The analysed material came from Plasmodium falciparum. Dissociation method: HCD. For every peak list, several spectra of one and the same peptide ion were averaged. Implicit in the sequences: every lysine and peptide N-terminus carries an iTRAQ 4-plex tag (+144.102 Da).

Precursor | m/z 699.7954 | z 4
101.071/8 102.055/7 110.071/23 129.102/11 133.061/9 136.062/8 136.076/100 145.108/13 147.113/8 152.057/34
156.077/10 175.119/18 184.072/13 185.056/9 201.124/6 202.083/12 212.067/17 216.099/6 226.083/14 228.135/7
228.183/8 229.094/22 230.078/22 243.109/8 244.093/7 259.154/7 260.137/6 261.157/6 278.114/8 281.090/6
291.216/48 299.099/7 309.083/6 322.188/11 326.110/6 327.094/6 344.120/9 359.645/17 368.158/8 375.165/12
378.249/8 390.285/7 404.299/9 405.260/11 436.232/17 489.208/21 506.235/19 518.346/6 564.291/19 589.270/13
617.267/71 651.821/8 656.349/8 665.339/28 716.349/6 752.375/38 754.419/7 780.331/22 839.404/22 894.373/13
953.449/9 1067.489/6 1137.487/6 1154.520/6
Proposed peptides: {"DDNQYNQNNDNYSNNSSTQNFR": "near certain, 99%"}
Monoisotopic mass: 2795.1526 Da | Backbone bonds with an ion: 16 of 21 | Order not shown by the fragments: Q7-Y12
Peak labels: 136.076 immonium Y, 617.267 b4, 752.375 y6, 665.339 y5, 229.094 internal NN, 780.331 b5, 839.404 y7, 230.078 internal DN, 489.208 b3, 564.291 y4, 175.119 y1, 436.232 y3, 184.072 internal SN-H2O, 145.108 whole tag, 894.373 b6, 589.270 a4, 375.165 b2, 202.083 internal SN, 322.188 y2, 953.449 y8, 344.120 internal NND, 243.109 internal NQ, 101.071 immonium Q, 278.114 internal YN, 1137.487 y10-NH3, 1154.520 y10, 260.137 b1, 1067.489 y9